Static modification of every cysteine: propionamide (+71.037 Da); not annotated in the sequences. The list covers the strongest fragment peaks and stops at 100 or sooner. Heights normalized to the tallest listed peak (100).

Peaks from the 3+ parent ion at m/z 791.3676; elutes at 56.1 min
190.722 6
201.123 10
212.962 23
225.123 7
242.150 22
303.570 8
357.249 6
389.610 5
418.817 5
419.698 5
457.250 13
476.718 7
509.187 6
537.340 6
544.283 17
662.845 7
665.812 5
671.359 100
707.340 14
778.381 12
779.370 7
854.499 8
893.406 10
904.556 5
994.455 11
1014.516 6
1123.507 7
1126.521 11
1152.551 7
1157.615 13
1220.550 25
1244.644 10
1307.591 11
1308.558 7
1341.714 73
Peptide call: CGNQLEVHLSPETDAYSPGQR (confident, 99%)
Precursor error: -2.2 ppm
Explained intensity: 29%
Cleavages seen: 11 of 20
Species: Bos taurus
Observed mass: 2371.081 Da
Ion assignments:
mz,ion
457.25,y(4)
544.28,y(5)
707.34,y(6)
778.38,y(7)
893.41,y(8)
994.46,y(9)
1123.51,y(10)
1220.55,y(11)
1307.59,y(12)
779.37,y(14)^2
476.72,b(8)^2
1152.55,b(10)

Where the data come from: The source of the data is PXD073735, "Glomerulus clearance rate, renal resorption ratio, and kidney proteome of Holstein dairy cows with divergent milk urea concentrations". Sampled organism(s): Bos taurus. Enzyme: trypsin. Which instrument? Q Exactive HF.